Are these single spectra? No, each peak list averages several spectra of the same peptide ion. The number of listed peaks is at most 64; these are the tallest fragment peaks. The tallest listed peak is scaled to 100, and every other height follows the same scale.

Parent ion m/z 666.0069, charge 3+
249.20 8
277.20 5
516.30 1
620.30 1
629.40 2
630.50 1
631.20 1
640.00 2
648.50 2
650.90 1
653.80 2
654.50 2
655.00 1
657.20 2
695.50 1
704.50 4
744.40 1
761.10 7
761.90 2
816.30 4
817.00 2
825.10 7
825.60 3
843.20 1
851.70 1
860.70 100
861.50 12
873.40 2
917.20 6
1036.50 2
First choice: YLAQIEELYEDFHVVK
ID confidence: 0.99
From protein: ATPase get3 (get3, Q9P7F8); Protein positions: 281-296; Residues whose order the peaks leave open: E6-L8, Y9-K16
Fragment ions:
y8 1036.50
y11(2+) 704.50
y12(2+) 761.10
y13(2+) 825.10
y14(2+) 860.70
y15(2+) 917.20
b2 277.20
a2 249.20

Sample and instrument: Source species: Schizosaccharomyces pombe. Fragmentation by CID. Expect fragment mass errors of up to 0.5 m/z.